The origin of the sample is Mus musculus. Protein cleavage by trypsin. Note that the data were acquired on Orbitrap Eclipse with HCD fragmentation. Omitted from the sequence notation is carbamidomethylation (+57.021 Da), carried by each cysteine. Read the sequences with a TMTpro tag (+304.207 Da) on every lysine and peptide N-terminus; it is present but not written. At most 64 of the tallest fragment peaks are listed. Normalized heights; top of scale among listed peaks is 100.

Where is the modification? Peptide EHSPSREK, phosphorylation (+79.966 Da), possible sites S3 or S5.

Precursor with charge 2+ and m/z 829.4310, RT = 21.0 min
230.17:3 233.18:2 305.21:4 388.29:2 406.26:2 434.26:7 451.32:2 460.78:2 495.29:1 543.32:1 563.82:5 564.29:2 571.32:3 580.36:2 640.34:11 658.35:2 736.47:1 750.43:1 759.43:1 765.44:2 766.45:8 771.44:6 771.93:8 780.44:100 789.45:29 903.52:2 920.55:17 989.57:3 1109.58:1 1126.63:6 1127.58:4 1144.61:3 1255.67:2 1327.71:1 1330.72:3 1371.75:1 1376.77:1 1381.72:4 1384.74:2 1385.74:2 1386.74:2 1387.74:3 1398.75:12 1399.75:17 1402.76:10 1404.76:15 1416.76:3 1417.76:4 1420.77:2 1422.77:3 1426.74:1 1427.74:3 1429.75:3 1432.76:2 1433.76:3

Localized to S3: EHS[Phospho]PSREK. Fits S3, not S5: y5++ at 460.78 and y5 at 920.55.

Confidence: very strong, 99%
Fragment assignments: y1 (451.32), y2 (580.36), y3 (736.47), y5 (920.55), y5++ (460.78), b1 (434.26), b2 (571.32), y5-NH3 (903.52), y6-H3PO4 (989.57), y6-H3PO4++ (495.29), y7-H3PO4 (1126.63), y7-H3PO4++ (563.82), b3-H3PO4 (640.34), b7-H3PO4 (1109.58), a1 (406.26), a2 (543.32), parent-H3PO4++ (780.44), intact tag (305.21)